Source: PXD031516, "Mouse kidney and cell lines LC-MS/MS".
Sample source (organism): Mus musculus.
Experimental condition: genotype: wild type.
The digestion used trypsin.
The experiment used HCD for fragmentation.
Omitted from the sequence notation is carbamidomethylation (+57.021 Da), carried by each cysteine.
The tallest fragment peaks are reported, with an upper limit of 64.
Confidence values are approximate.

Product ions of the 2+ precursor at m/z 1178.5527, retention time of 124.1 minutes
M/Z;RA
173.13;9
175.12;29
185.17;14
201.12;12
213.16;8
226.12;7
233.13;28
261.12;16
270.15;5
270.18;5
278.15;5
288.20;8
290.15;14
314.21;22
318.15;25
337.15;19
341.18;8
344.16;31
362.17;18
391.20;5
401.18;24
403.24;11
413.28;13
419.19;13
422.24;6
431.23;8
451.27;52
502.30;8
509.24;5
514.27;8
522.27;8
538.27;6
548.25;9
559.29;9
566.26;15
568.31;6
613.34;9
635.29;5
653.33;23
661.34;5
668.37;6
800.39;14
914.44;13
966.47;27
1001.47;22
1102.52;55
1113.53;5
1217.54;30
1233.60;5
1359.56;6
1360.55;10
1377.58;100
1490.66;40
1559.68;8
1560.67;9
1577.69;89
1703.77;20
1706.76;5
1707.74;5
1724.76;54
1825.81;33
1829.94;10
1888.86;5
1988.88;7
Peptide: VLGPYTFSICDTSNFSDYIR with an M+1 precursor
How sure: 90%
Explained intensity: 73%; Bonds covered: 17 of 19; Observed mass: 2355.091 Da (M+1 peak)
Peak annotations:
m/z 1377.58: y11
m/z 1577.69: y13
m/z 1102.52: y9
m/z 1724.76: y14
m/z 451.27: y3
m/z 1490.66: y12
m/z 1825.81: y15
m/z 344.16: internal PYT-H2O
m/z 1217.54: y10
m/z 175.12: y1
m/z 233.13: internal PY-CO
m/z 318.15: internal GPY
m/z 653.33: y5
m/z 1001.47: y8
m/z 362.17: internal PYT
m/z 261.12: internal PY
m/z 185.17: a2
m/z 800.39: y6
m/z 419.19: internal GPYT
m/z 914.44: y7
m/z 201.12: internal SI
m/z 1360.55: y11-NH3
m/z 1560.67: y13-NH3
m/z 173.13: internal SI-CO
m/z 613.34: b6-H2O
m/z 431.23: internal LGPY
m/z 213.16: b2
m/z 1559.68: y13-H2O
m/z 288.20: y2
m/z 1988.88: y16
m/z 1359.56: y11-H2O
m/z 1707.74: y14-NH3
m/z 270.18: b3
m/z 509.24: internal PYTF
m/z 1706.76: y14-H2O